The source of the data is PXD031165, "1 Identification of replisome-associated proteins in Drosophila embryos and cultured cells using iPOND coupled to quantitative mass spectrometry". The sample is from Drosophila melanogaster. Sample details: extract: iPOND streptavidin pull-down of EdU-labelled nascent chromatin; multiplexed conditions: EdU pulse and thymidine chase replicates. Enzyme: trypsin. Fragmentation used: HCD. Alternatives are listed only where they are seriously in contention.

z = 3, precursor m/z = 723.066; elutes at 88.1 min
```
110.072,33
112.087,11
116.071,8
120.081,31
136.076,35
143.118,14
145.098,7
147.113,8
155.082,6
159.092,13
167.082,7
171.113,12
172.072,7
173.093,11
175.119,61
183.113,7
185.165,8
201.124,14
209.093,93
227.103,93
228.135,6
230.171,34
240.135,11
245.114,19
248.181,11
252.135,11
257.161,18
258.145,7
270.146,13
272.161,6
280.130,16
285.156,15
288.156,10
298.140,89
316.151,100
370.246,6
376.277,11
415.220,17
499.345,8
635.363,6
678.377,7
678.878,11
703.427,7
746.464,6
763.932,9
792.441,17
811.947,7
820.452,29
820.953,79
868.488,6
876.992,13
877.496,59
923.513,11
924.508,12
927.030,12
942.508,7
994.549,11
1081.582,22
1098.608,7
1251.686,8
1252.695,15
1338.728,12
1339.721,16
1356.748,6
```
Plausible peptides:
1. (ac)-TTAVLGGGLSGLSAGYYLLRR | 0.90
Mods: acetylation on the N-terminus; Formula: C97H159N27O29; Calculated mass: 2166.1797 Da; Matched intensity: 58%; From protein: Protoporphyrinogen oxidase (Ppox, Q9U8D0); Location: 2-22; Observed mass: 2166.176 Da
Peaks accounted for: imm. R-NH3 112.087 | a1+ 116.071 | imm. Y 136.076 | int. AV-CO 143.118 | int. TA-CO 145.098 | int. TA-H2O 155.082 | int. AV 171.113 | int. GGG 172.072 | int. TA 173.093 | y1+ 175.119 | int. LS-H2O 183.113 | int. LS 201.124 | b2-H2O+ 227.103 | int. LGG 228.135 | int. GLS-H2O 240.135 | b2+ 245.114 | int. GLS 258.145 | int. TAV 272.161 | int. LGGG 285.156 | a3+ 288.156 | b3-H2O+ 298.140 | b3+ 316.151 | b4+ 415.220 | y12++ 678.377 | y12++ M+1 678.878 | y5-NH3+ 703.427 | y16++ 820.452 | y17-NH3++ 868.488 | y17++ 876.992 | y7-NH3+ 923.513 | y7-NH3+ M+1 924.508 | y8-NH3+ 994.549 | y9-NH3+ 1081.582 | y9+ 1098.608 | y11-NH3+ 1251.686 | y12-NH3+ 1338.728 | y12-NH3+ M+1 1339.721